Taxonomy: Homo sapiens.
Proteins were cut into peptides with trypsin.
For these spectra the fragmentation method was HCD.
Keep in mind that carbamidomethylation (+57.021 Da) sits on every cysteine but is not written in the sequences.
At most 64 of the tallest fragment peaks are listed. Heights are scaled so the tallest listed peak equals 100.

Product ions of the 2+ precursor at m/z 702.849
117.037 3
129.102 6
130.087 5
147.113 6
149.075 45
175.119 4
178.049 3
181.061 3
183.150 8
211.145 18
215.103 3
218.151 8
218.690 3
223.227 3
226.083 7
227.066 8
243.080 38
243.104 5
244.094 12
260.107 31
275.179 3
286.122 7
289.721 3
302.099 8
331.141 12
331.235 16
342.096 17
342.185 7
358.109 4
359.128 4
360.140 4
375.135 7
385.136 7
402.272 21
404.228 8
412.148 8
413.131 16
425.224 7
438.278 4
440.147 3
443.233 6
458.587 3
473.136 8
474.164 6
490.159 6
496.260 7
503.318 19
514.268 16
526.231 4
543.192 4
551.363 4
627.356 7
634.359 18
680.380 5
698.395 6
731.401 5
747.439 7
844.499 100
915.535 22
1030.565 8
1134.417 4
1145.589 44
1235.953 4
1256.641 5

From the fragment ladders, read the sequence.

A neutral mass of 1403.683 Da follows from the precursor at m/z 702.849 with charge 2+.

y ladder, starting at 19.018 for water plus a proton, read from the C-terminus:
y1 147.113: +128.095 = K
y2 218.151: +71.038 = A
y3 331.235: +113.084 = L/I
y4 402.272: +71.037 = A
y5 503.318: +101.046 = T
y6 634.359: +131.041 = M
y7 747.439: +113.080 = L/I
y8 844.499: +97.060 = P
y9 915.535: +71.036 = A
y10 1030.565: +115.030 = perhaps D
y11 1145.589: +115.024 = D
From the final y ion to the whole peptide (MH+): 259.10 = maybe C(+57.02) + V, or M + Q; order not shown

b series read N-terminus first; origin at a proton (1.007):
b2 260.107: +259.100 = maybe C(+57.02) + V, or M + Q; order not shown
b3 375.135: +115.028 = D
b4 490.159: +115.024 = perhaps D

Partial sequence: <gap 259.100>D<gap 115.024>APLMTALAK. Any L could be I.

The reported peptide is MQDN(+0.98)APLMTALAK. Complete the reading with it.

MQ weighs 259.099, for the gap of 259.100.
N(+0.98) weighs 115.027, for the gap of 115.024.
The whole peptide comes to 1403.679 Da, against 1403.683 measured.

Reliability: very high, 99%
Ions assigned: y1+ = 147.113, y2+ = 218.151, y3+ = 331.235, y4+ = 402.272, y5+ = 503.318, y6+ = 634.359, y7+ = 747.439, y8+ = 844.499, y9+ = 915.535, y10+ = 1030.565, y11+ = 1145.589, b2+ = 260.107, b3+ = 375.135, b4+ = 490.159, y1-H2O+ = 129.102, y1-NH3+ = 130.087, b2-NH3+ = 243.080, b3-NH3+ = 358.109, b4-NH3+ = 473.136, b5-H2O+ = 543.192, internal-PL-CO = 183.150, internal-PL = 211.145, internal-QD = 244.094, internal-DN(+0.98)A = 302.099, internal-PLM = 342.185, internal-PLMT = 443.233, internal-PLMTA = 514.268, internal-PLMTAL = 627.356